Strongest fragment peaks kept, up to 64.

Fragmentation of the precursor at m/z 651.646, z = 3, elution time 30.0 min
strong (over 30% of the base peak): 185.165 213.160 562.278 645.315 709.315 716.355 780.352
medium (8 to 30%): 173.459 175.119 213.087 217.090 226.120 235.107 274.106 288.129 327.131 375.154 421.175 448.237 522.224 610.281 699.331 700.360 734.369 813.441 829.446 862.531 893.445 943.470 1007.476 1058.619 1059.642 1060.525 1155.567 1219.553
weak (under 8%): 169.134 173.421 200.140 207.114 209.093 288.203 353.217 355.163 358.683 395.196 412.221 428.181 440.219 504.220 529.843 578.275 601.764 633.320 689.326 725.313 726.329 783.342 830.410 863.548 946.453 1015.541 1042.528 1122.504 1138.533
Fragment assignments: b7-H2O (716.355); y6 (780.352); a2 (185.165); b2 (213.160); y5 (709.315); y4 (562.278); y5-CH4SO (645.315); internal-PDN (327.131); b11-H2O (1155.567); y1 (175.119); y10 (1219.553); b7 (734.369); y10++ (610.281); y7 (893.445); y3 (448.237); internal-PD (213.087); internal-SAD (274.106); y8 (1007.476); internal-SADT (375.154); internal-FS (235.107); internal-FSAD (421.175); y2 (288.203); y9 (1122.504); b6 (633.320); internal-FS-CO (207.114); y5++ (355.163); y10-NH3++ (601.764); internal-TPDN (428.181); b9 (946.453)
Candidate: VLFSADTPDNIAM(+15.99)NC(+57.02)IR (confidence 99%)
PTMs: oxidation on M13 and carbamidomethylation on C15
Elemental formula: C82H133N23O28S2
Matched intensity: 71%
Bond coverage: 12 of 16
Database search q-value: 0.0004
From protein: DNA polymerase III, beta subunit (dnaN, D5RFT5)
Protein positions: 146-162

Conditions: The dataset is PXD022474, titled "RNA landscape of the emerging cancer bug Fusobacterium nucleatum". Derived from Fusobacterium nucleatum subsp. nucleatum ATCC 23726. Sample conditions: strain: ATCC 23726. Peptides were produced with trypsin as the protease. Instrument: Orbitrap Fusion; fragmentation: HCD.